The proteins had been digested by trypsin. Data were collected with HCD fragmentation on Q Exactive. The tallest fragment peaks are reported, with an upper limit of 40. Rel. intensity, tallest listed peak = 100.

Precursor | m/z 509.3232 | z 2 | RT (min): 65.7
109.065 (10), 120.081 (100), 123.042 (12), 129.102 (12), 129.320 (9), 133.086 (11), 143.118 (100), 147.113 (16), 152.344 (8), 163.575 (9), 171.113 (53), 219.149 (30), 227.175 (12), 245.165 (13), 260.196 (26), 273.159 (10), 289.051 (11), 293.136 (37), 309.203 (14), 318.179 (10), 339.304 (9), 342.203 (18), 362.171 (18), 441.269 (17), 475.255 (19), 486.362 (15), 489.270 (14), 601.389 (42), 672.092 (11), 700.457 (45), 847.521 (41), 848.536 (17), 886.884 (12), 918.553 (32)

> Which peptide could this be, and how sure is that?
1. VAFVDLLLK | 90%

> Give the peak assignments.
147.113	y1
260.196	y2
486.362	y4
601.389	y5
700.457	y6
847.521	y7
918.553	y8
171.113	b2
318.179	b3
129.102	y1-H2O
143.118	a2
227.175	LL internal
342.203	DLL internal
362.171	FVD internal
441.269	VDLL internal
475.255	FVDL internal
120.081	immonium F

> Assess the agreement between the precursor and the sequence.
The m/z calculates to 509.3208, so the error is +4.7 ppm.

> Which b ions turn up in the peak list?
b2 and b3.